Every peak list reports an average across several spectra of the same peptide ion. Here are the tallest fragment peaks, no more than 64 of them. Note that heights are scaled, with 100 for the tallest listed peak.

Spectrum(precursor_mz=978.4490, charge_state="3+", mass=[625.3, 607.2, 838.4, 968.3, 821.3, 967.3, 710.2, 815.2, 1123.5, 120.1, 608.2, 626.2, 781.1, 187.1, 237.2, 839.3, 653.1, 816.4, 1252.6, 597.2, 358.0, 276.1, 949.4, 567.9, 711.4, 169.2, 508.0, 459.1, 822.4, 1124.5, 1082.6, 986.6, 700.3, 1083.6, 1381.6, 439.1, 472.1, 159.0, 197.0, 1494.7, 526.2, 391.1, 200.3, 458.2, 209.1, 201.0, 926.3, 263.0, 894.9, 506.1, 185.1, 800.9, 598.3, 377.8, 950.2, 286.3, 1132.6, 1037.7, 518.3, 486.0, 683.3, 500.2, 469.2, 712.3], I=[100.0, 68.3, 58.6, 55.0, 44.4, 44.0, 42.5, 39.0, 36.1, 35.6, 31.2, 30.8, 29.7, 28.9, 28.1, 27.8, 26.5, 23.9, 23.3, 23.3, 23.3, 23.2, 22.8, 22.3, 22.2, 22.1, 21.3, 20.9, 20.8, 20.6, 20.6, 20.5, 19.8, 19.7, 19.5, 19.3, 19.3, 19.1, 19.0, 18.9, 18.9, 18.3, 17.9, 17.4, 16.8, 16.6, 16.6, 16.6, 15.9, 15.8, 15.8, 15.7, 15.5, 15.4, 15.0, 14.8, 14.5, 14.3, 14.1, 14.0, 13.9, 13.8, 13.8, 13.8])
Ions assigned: {"625.3": "b(6)", "607.2": "b(6)-H2O", "838.4": "y(8)", "968.3": "b(9)", "821.3": "b(8)", "967.3": "y(9)", "710.2": "y(6)", "1123.5": "y(11)", "120.1": "imm F", "608.2": "b(6)-H2O isotope", "626.2": "b(6) isotope", "781.1": "y(7)", "237.2": "b(2)", "839.3": "y(8) isotope", "653.1": "y(5)", "1252.6": "y(12)", "597.2": "a(6)", "276.1": "y(2)", "949.4": "y(9)-H2O", "711.4": "y(6) isotope", "822.4": "b(8) isotope", "1124.5": "y(11) isotope", "1082.6": "b(10)", "1381.6": "y(13)", "439.1": "b(4)", "1494.7": "y(14)", "526.2": "b(5)", "391.1": "y(3)", "209.1": "a(2)", "926.3": "y(17) 2+", "506.1": "y(4)", "950.2": "y(9)-H2O isotope"}
Sequences that fit:
* HVDSSVPVFNLEDIEEGVEGAGFDDEK [99%]
Modifications: none | Molecular formula: C127H189N31O49 | Calculated monoisotopic mass: 2932.3250 Da | Matched intensity: 63% | Cleavages seen: 19 of 26

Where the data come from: Sampled organism(s): Zea mays. Spectra were acquired by HCD fragmentation. MS2 resolution: low (0.5 m/z tolerance).